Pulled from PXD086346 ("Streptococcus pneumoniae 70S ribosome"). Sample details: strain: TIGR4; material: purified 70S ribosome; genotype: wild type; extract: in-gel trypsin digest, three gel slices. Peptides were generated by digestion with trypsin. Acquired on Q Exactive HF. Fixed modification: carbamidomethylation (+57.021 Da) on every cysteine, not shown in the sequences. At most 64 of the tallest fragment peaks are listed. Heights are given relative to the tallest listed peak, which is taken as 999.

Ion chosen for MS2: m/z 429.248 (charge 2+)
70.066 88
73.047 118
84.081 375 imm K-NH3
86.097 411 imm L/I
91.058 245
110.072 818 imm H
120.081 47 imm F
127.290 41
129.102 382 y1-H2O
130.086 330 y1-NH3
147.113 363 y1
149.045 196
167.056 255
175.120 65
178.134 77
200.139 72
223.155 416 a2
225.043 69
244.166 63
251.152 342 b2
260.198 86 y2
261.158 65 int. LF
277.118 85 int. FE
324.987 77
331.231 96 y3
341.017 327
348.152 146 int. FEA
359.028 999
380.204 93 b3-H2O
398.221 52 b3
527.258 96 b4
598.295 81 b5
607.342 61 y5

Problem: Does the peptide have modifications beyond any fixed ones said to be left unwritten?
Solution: No, none.

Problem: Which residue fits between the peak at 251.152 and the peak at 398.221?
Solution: A residue mass of 147.068, that of phenylalanine (F), matches the observed gap of 147.069.

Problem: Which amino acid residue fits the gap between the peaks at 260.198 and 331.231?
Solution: The gap comes to 71.033. The residue that fits is alanine (A), residue mass 71.037.

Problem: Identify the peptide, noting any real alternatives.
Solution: HLFEALK [high]

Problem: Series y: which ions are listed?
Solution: y1, y2, y3 and y5.